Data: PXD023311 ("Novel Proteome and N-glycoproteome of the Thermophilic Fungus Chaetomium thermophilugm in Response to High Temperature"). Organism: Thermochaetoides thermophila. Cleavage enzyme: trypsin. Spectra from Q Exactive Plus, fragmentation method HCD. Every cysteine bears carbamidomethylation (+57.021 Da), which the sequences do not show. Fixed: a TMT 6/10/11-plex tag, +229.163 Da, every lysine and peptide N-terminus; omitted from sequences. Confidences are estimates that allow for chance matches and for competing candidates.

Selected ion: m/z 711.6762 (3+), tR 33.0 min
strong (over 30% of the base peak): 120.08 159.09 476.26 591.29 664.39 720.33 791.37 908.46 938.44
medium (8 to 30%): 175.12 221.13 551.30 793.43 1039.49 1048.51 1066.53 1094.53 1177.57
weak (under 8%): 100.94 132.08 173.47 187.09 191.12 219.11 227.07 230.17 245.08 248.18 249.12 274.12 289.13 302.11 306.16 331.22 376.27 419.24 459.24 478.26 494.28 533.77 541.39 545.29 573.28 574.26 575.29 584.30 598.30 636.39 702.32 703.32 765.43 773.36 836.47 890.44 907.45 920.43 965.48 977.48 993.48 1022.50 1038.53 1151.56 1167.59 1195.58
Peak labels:
175.12 y1 +R
306.16 y2 +M
419.24 y3 +L
476.26 y4 +G
591.29 y5 +N[Deamidated]
720.33 y6 +E
791.37 y7 +A
938.44 y8 +F
1039.49 y9 +T
331.22 b1 +T
494.28 b2 +Y
551.30 b3 +G
664.39 b4 +L
793.43 b5 +E
908.46 b6 +D
1094.53 b7 +W
1195.58 b8 +T
289.13 y2-NH3
459.24 y4-NH3
574.26 y5-NH3
702.32 y6-H2O
773.36 y7-H2O
920.43 y8-H2O
890.44 b6-H2O
1177.57 b8-H2O
636.39 a4
765.43 a5
1167.59 a8
191.12 int FA-CO
219.11 int FA
221.13 int TF-CO
227.07 int ED-H2O
245.08 int ED
249.12 int TF
274.12 int DW-CO
302.11 int DW
120.08 imm. F
159.09 imm. W
230.17 intact tag
Possible peptides: {"TYGLEDWTFAEN[Deamidated]GLMR": "confident, 99%"}
Mods: deamidation on N12
Calculated monoisotopic mass: 2132.0087 Da
Explained intensity: 86%
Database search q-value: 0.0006
Protein: DUF1348-domain-containing protein (CTHT_0014350, G0S1P6)
Taxon: Chaetomium thermophilum
Order not fixed by the main ion series: none